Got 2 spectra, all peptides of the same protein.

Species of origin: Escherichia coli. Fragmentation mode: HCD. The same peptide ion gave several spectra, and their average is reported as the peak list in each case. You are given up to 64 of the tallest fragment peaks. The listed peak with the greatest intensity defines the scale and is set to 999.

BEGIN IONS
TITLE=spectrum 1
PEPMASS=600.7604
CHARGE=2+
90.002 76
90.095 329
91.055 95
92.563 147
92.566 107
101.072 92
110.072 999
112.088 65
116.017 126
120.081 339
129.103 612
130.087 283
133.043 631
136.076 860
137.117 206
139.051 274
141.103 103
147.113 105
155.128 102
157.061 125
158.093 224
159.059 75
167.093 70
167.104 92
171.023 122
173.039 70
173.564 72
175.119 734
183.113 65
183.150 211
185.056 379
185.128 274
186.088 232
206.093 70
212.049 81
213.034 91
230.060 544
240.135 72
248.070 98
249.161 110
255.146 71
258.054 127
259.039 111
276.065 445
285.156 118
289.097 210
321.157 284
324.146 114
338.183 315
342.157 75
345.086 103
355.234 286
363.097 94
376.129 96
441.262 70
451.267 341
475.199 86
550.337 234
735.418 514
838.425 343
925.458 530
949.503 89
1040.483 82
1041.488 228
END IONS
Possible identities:
- C(+57.02)DSCGQVLYR	99%
Assigned peaks:
imm. Q: 101.072
imm. R-NH3: 112.088
a1: 133.043
imm. Y: 136.076
y1-NH3: 158.093
y1: 175.119
internal-GQ: 186.088
a2: 248.070
b2-H2O: 258.054
b2: 276.065
internal-GQV: 285.156
internal-CGQ: 289.097
y2-NH3: 321.157
y2: 338.183
b3-H2O: 345.086
b3: 363.097
internal-SCGQ: 376.129
y3: 451.267
y4: 550.337
y6: 735.418
y7: 838.425
y8: 925.458
y9: 1040.483

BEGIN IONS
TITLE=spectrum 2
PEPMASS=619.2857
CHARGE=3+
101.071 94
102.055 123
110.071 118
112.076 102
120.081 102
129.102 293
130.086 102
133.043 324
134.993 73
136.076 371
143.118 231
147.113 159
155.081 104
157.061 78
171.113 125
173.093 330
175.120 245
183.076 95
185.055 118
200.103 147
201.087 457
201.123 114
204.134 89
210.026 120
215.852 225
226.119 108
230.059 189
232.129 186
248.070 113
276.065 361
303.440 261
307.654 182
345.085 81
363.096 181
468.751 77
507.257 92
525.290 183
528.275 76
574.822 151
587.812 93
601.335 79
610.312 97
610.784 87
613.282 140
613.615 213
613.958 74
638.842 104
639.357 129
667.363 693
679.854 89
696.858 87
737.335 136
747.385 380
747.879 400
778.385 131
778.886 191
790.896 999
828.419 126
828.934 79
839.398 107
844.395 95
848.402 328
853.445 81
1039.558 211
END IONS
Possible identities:
- C(+57.02)DSC(+57.02)GQVLYRAELER	99%
Assigned peaks:
imm. Q: 101.071
imm. E: 102.055
a1: 133.043
imm. Y: 136.076
internal-AE-CO: 173.093
y1: 175.120
internal-AE-H2O: 183.076
internal-AE: 201.087
a2: 248.070
b2: 276.065
b3-H2O: 345.085
b3: 363.096
y7²⁺: 468.751
y8²⁺: 525.290
y4-H2O: 528.275
y9²⁺: 574.822
precursor-H2O³⁺: 613.282
precursor-NH3³⁺: 613.615
precursor-NH3³⁺ M+1: 613.958
y10²⁺: 638.842
y11²⁺: 667.363
y12²⁺: 747.385
y12²⁺ M+1: 747.879
y13²⁺: 790.896
y14-H2O²⁺: 839.398
y14²⁺: 848.402

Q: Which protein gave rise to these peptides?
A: Acetyl-coenzyme A carboxylase carboxyl transferase subunit beta (accD, P0A9Q5).

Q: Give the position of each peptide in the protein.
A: CDSCGQVLYR (27-36), CDSCGQVLYRAELER (27-41).

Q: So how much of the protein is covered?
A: 15 of the 304 residues, or 5%.